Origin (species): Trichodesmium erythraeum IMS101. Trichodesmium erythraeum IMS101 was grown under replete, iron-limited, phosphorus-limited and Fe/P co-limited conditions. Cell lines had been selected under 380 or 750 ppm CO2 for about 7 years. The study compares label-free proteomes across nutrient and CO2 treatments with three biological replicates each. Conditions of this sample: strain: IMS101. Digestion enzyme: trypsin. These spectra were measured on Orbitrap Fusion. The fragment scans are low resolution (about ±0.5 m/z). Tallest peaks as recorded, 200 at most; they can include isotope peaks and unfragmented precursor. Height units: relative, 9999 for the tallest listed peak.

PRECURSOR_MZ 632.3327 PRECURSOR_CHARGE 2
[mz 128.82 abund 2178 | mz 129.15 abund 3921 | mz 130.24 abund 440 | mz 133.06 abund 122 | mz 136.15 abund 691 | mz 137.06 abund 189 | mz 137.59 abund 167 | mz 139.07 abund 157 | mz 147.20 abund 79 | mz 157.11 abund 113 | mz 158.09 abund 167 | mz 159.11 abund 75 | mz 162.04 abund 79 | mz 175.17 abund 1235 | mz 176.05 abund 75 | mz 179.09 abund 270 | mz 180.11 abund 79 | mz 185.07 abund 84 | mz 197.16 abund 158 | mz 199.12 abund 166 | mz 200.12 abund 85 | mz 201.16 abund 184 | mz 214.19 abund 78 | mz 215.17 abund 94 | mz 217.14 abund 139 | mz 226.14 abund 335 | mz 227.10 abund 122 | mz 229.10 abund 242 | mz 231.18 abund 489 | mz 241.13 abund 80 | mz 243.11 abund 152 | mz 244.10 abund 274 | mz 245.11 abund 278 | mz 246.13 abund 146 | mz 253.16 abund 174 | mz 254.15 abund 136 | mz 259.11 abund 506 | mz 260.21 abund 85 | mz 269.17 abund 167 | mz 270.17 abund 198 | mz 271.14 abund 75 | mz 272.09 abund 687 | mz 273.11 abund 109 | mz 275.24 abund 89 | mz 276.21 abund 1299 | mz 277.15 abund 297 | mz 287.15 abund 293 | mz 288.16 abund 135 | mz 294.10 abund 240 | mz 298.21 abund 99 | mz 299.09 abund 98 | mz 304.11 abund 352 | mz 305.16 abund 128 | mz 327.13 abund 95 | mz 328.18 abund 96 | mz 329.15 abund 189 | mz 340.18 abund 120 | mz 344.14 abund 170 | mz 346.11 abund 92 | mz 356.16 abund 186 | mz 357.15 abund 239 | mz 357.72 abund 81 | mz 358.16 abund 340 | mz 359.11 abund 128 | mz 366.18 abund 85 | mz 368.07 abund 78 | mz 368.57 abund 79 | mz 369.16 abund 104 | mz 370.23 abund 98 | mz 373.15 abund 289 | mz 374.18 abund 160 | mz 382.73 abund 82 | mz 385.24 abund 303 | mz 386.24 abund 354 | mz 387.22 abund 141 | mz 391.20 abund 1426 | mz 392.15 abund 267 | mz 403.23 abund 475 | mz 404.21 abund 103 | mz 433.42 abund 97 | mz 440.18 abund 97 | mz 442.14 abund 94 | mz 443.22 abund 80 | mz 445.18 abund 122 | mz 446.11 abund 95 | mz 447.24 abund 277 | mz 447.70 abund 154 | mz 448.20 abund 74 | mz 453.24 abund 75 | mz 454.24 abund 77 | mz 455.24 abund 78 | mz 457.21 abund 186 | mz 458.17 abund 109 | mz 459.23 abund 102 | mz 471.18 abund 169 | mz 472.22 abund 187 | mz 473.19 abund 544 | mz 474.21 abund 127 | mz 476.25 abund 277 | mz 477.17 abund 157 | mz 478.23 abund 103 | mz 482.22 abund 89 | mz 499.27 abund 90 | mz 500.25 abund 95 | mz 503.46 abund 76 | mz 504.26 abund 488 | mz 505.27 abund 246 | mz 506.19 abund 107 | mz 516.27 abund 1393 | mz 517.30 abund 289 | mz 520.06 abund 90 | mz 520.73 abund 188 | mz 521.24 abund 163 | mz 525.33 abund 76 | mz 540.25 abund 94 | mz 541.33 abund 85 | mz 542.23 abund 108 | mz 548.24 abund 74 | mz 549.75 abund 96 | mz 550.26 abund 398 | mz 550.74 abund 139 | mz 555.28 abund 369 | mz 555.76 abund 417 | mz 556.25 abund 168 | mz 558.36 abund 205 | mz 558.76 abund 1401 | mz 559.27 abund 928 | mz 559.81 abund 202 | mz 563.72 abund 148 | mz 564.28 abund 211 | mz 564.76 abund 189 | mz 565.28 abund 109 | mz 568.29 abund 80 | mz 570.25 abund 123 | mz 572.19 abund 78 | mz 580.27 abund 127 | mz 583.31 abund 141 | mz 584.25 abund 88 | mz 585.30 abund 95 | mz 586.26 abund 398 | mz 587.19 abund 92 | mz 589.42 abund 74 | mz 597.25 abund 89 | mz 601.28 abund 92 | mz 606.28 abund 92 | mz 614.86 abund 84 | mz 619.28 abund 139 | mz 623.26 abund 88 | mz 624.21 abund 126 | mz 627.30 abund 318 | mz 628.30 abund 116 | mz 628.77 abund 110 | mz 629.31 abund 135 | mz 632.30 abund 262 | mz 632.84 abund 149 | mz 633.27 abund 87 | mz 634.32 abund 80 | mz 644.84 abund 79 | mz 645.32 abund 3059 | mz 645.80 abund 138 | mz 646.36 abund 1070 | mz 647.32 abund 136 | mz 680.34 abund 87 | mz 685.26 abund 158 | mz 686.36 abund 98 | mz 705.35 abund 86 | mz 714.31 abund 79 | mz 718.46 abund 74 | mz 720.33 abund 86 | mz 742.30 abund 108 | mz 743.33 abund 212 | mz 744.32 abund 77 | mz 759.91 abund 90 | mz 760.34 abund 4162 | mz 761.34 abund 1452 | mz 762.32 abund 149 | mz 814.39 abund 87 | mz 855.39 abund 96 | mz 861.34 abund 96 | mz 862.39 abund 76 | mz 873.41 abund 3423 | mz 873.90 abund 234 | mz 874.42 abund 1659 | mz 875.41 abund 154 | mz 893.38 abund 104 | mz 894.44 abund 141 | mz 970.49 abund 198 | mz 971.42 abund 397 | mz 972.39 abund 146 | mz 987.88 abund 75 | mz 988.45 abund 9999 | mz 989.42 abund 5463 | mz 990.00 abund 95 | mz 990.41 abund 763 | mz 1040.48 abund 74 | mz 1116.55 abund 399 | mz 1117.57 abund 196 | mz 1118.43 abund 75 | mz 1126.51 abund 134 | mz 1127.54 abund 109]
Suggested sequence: FKDIDELVER
Confidence: 99%
Elemental formula: C56H90N14O19; Theoretical neutral mass: 1262.6507 Da; Error: +0.1 ppm; Bonds covered: 9 of 9; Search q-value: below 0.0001
Marked peaks: 175.17 y1; 259.11 b2-NH3; 276.21 b2; 287.15 y2-NH3; 304.11 y2; 373.15 b3-H2O; 385.24 y3-H2O; 386.24 y3-NH3; 391.20 b3; 392.15 b3 isotope; 403.23 y3; 404.21 y3 isotope; 476.25 a4; 504.26 b4; 516.27 y4; 517.30 y4 isotope; 558.76 y9++; 627.30 y5-H2O; 628.30 y5-H2O isotope; 645.32 y5; 743.33 y6-NH3; 744.32 y6-NH3 isotope; 760.34 y6; 761.34 y6 isotope; 873.41 y7; 971.42 y8-NH3; 972.39 y8-NH3 isotope; 988.45 y8; 989.42 y8 isotope; 1116.55 y9; 1117.57 y9 isotope